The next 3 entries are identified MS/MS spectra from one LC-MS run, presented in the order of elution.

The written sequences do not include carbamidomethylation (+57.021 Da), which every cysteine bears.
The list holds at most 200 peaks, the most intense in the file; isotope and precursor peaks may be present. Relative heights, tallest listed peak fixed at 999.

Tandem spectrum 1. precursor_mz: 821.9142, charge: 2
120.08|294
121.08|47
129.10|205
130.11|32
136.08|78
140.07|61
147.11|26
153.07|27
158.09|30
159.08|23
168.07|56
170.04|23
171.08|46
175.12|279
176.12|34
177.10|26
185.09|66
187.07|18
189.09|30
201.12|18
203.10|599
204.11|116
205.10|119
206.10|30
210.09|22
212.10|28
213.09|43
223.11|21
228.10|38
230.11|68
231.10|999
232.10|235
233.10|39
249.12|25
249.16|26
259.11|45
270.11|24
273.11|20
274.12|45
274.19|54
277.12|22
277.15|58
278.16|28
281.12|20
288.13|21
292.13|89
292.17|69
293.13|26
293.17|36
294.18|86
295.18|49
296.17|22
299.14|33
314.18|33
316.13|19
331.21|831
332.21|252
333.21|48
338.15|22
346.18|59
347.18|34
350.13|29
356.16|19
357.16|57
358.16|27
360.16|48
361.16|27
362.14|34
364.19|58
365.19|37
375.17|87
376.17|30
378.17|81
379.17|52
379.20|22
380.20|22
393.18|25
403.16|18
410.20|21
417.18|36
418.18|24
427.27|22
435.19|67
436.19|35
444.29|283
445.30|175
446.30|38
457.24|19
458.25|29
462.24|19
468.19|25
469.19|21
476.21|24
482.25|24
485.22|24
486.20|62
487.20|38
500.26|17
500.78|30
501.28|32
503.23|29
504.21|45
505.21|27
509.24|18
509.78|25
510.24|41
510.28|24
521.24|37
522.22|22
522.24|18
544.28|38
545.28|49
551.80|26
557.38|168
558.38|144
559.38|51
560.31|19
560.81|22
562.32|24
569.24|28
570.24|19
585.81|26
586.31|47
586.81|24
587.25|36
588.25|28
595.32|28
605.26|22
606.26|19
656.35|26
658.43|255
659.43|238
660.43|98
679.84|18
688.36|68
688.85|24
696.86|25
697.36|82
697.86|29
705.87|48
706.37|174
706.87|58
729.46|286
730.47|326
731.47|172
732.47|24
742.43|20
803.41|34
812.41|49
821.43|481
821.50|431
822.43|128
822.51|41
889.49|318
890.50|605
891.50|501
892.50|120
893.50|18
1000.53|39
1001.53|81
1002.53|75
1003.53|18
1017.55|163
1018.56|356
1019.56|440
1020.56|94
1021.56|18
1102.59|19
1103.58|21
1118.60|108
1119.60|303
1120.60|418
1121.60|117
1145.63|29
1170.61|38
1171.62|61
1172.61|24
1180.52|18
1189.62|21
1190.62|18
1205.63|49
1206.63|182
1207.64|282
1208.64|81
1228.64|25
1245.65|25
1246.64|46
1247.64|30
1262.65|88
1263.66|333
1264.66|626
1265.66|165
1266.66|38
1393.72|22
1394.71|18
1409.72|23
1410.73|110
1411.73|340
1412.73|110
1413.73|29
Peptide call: TEFGSTQCATLIGVR with an M+3 precursor, high, 99%
Explained peaks:
120.08  Imm-F
121.08  Imm-F iso1
158.09  y1-NH3
171.08  internal-ST-H2O
175.12  y1
176.12  y1 iso1
177.10  internal-FG-CO
189.09  internal-ST
203.10  a2
204.11  a2 iso1
205.10  internal-FG
206.10  internal-FG iso1
212.10  internal-TQ-H2O
213.09  b2-H2O
230.11  internal-TQ
231.10  b2
232.10  b2 iso1
233.10  b2 iso2
249.12  internal-EF-CO
259.11  internal-EF-H2O
274.12  internal-FGS-H2O
274.19  y2
277.12  internal-EF
292.13  internal-FGS
293.13  internal-FGS iso1
314.18  y3-NH3
331.21  y3
332.21  y3 iso1
333.21  y3 iso2
360.16  b3-H2O
378.17  b3
393.18  internal-FGST
417.18  b4-H2O
427.27  y4-NH3
435.19  b4
436.19  b4 iso1
444.29  y4
445.30  y4 iso1
446.30  y4 iso2
504.21  b5-H2O
505.21  b5-H2O iso1
522.22  b5
557.38  y5
558.38  y5 iso1
559.38  y5 iso2
605.26  b6-H2O
606.26  b6-H2O iso1
658.43  y6
659.43  y6 iso1
660.43  y6 iso2
729.46  y7
730.47  y7 iso1
731.47  y7 iso2
732.47  y7 iso3
889.49  y8
890.50  y8 iso1
891.50  y8 iso2
892.50  y8 iso3
1000.53  y9-NH3
1001.53  y9-NH3 iso1
1002.53  y9-NH3 iso2
1003.53  y9-NH3 iso3
1017.55  y9
1018.56  y9 iso1
1019.56  y9 iso2
1020.56  y9 iso3
1118.60  y10
1119.60  y10 iso1
1120.60  y10 iso2
1121.60  y10 iso3
1205.63  y11
1206.63  y11 iso1
1207.64  y11 iso2
1208.64  y11 iso3
1262.65  y12
1263.66  y12 iso1
1264.66  y12 iso2
1265.66  y12 iso3
1409.72  y13
1410.73  y13 iso1
1411.73  y13 iso2
1412.73  y13 iso3

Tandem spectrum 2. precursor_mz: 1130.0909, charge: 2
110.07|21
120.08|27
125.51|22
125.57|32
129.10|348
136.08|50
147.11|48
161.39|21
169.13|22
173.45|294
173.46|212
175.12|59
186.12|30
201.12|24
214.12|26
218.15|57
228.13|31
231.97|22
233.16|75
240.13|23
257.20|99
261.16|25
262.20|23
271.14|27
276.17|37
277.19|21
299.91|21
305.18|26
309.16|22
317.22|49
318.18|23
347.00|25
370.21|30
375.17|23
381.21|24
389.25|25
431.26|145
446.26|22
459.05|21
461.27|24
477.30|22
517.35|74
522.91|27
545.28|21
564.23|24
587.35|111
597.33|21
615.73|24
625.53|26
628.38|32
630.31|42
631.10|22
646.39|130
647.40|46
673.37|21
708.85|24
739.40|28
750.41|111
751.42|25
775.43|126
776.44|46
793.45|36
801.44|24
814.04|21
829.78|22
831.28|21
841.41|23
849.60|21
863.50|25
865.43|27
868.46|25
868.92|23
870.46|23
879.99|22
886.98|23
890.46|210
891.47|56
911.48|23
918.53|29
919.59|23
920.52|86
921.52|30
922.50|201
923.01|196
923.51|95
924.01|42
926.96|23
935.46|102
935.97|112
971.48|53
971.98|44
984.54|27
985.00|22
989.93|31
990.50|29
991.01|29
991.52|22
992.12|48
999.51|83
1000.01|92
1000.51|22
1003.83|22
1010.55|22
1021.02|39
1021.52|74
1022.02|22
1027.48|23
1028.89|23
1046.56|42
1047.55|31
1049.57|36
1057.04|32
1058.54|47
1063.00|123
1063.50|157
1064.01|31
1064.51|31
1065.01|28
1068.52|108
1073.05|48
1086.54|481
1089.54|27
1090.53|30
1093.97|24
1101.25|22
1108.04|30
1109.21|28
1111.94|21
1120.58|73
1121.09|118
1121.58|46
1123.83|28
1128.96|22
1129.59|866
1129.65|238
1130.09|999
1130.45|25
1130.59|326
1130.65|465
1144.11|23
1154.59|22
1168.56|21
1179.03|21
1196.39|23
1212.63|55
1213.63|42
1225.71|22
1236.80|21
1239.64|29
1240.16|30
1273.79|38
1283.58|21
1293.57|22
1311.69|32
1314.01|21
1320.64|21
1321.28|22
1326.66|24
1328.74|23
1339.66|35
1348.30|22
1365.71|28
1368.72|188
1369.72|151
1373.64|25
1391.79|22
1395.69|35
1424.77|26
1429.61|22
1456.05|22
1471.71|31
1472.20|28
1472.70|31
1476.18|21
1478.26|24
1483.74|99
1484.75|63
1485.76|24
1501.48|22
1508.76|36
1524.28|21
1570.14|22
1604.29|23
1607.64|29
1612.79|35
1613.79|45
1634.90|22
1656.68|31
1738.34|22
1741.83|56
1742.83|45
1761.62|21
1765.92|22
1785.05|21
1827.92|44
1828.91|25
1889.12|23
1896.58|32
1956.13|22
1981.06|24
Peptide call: IFKKEEN(deam)GVYEGIYGVNVAK with an M+1 precursor, fairly high, 90%
Explained peaks:
120.08  Imm-F
129.10  y1-H2O
136.08  Imm-Y
147.11  y1
186.12  internal-VN-CO
201.12  y2-NH3
214.12  internal-VN
218.15  y2
233.16  a2
257.20  internal-KK
261.16  b2
271.14  internal-GVN
276.17  internal-FK
317.22  y3
370.21  internal-GVNV
389.25  b3
431.26  y4
517.35  b4
587.35  y6
628.38  b5-H2O
646.39  b5
647.40  b5 iso1
750.41  y7
751.42  y7 iso1
775.43  b6
776.44  b6 iso1
863.50  y8
890.46  b7
891.47  b7 iso1
920.52  y9
921.52  y9 iso1
926.96  y17-NH3++
935.46  y17++
935.97  y17++ iso1
971.48  b17++
971.98  b17++ iso1
999.51  y18++
1000.01  y18++ iso1
1000.51  y18++ iso2
1021.02  b18++
1021.52  b18++ iso1
1022.02  b18++ iso2
1046.56  b9
1049.57  y10
1073.05  y19++
1120.58  p-H2O++
1121.09  p-H2O++ iso1
1129.59  p++
1130.09  p++ iso1
1130.59  p++ iso2
1212.63  y11
1213.63  y11 iso1
1311.69  y12
1320.64  b11-H2O
1368.72  y13
1369.72  y13 iso1
1395.69  b12
1483.74  y14
1484.75  y14 iso1
1485.76  y14 iso2
1508.76  b13
1612.79  y15
1613.79  y15 iso1
1741.83  y16
1742.83  y16 iso1
1827.92  b16
1828.91  b16 iso1

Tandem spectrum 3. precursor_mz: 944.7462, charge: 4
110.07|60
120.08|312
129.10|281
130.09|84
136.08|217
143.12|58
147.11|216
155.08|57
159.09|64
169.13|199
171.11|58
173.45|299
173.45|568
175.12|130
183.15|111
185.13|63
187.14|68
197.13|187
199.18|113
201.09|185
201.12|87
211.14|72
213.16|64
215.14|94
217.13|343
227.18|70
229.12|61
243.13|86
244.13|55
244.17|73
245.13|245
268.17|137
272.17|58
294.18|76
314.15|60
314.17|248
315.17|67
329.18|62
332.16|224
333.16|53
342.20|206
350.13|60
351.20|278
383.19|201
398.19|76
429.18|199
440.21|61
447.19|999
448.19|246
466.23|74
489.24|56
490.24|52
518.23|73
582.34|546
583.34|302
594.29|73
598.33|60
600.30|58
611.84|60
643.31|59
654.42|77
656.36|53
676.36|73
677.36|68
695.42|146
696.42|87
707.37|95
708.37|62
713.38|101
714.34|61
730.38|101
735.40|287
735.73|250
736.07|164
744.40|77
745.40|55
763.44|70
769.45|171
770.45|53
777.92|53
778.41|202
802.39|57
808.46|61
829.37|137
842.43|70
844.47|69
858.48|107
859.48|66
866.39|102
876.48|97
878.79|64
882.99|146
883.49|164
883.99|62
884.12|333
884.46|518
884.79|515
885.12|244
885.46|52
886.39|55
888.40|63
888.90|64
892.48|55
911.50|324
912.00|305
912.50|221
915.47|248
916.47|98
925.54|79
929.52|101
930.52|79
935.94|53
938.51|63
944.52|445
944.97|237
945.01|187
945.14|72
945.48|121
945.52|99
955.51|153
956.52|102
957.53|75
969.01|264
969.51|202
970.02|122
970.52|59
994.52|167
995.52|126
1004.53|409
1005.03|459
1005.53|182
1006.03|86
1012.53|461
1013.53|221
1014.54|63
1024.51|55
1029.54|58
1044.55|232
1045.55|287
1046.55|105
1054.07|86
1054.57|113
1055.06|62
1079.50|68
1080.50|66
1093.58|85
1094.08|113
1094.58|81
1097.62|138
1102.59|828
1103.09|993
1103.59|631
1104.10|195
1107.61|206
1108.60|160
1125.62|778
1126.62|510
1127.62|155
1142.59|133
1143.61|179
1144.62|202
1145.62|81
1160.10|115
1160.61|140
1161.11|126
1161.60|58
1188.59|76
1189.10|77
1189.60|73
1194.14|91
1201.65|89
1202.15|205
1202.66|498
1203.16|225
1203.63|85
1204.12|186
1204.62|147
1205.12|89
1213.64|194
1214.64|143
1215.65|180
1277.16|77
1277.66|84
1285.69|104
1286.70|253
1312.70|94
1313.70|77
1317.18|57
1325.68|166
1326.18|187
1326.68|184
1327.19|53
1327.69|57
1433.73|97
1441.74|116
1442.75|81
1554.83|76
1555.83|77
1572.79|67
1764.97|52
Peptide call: EAGVDKLELGIPFSDPVADGPIIEVANLHALQN(deam)GFK with an M+1 precursor, fairly high, 90%
Explained peaks:
110.07  Imm-H
120.08  Imm-F
129.10  y1-H2O
130.09  y1-NH3
143.12  internal-LG-CO
147.11  y1
155.08  internal-GP
169.13  internal-PV-CO
171.11  internal-LG
183.15  internal-IP-CO
185.13  internal-AL
197.13  internal-PV
199.18  internal-II-CO
201.09  b2
201.12  internal-EV-CO
211.14  internal-IP
215.14  internal-LE-CO
217.13  internal-PF-CO
227.18  internal-II
229.12  internal-EV
243.13  internal-LE
244.13  internal-DK
245.13  internal-PF
268.17  internal-GIP
294.18  y2
314.15  internal-PFS-H2O
332.16  internal-PFS
333.16  internal-PFS iso1
342.20  internal-IEV
350.13  internal-FSD
351.20  y3
383.19  internal-DPVA
440.21  internal-PVADG
447.19  internal-PFSD
448.19  internal-PFSD iso1
466.23  y4
594.29  y5
600.30  b6
611.84  b12++
643.31  internal-PFSDPV
676.36  b13-H2O++
707.37  y6
708.37  y6 iso1
713.38  b7
735.40  y21+++
735.73  y21+++ iso1
736.07  y21+++ iso2
777.92  y14++
778.41  y7
842.43  b8
882.99  y16++
883.49  y16++ iso1
883.99  y16++ iso2
884.12  y25+++
884.46  y25+++ iso1
884.79  y25+++ iso2
885.12  y25+++ iso3
911.50  y17++
912.00  y17++ iso1
912.50  y17++ iso2
915.47  y8
916.47  y8 iso1
955.51  b9
956.52  b9 iso1
957.53  b9 iso2
969.01  y18++
969.51  y18++ iso1
970.02  y18++ iso2
970.52  y18++ iso3
994.52  b10-H2O
995.52  b10-H2O iso1
1004.53  y19++
1005.03  y19++ iso1
1005.53  y19++ iso2
1006.03  y19++ iso3
1012.53  b10
1013.53  b10 iso1
1014.54  b10 iso2
1045.55  y20-NH3++
1054.07  y20++
1054.57  y20++ iso1
1055.06  y20++ iso2
1093.58  y21-H2O++
1094.08  y21-H2O++ iso1
1094.58  y21-H2O++ iso2
1097.62  a11
1102.59  y21++
1103.09  y21++ iso1
1103.59  y21++ iso2
1104.10  y21++ iso3
1107.61  b11-H2O
1108.60  b11-H2O iso1
1125.62  b11
1126.62  b11 iso1
1127.62  b11 iso2
1142.59  y10
1160.10  y22++
1160.61  y22++ iso1
1161.11  y22++ iso2
1161.60  y22++ iso3
1203.63  y23++
1213.64  y11
1214.64  y11 iso1
1215.65  y11 iso2
1277.16  y24++
1277.66  y24++ iso1
1312.70  y12
1313.70  y12 iso1
1325.68  y25++
1326.18  y25++ iso1
1326.68  y25++ iso2
1327.19  y25++ iso3
1441.74  y13
1442.75  y13 iso1
1554.83  y14
1555.83  y14 iso1
1764.97  y16

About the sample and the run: The study covers Sulfurospirillum multivorans and Sulfurospirillum cavolei NBRC 109482. Conditions of this sample: material: cells; extract: crude extract, short SDS gel cleanup. Proteolysis was carried out with trypsin. MS/MS on Orbitrap Fusion, fragmentation by HCD.